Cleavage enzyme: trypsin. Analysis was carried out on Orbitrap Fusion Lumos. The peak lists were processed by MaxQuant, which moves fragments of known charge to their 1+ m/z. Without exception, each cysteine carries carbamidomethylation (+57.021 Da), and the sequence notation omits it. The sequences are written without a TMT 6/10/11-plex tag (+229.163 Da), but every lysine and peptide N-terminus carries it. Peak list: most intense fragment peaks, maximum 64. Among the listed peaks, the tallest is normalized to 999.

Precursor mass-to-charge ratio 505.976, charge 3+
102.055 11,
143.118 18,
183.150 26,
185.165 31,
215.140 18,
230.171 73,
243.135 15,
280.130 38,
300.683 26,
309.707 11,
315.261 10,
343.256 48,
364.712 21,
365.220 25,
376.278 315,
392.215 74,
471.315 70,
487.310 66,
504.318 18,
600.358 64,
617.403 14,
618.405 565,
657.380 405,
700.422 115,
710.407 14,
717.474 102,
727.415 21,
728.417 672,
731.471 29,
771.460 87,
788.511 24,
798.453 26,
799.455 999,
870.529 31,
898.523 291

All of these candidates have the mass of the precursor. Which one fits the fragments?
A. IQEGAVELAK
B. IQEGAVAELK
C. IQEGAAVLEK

C fits best. The b and y ion matches total 7 for A, 10 for B and 12 for C.

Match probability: 0.99
Assignments: 376.28 y1, 618.41 y3, 309.71 y3(2+), 717.47 y4, 788.51 y5, 343.26 b1, 471.32 b2, 600.36 b3, 657.38 b4, 728.42 b5, 799.46 b6, 898.52 b7, 487.31 y2-H2O, 710.41 b5-H2O, 315.26 a1, 700.42 a5, 771.46 a6, 870.53 a7, 215.14 internal LE-CO, 243.14 internal LE, 102.06 imm. E, 230.17 tag ion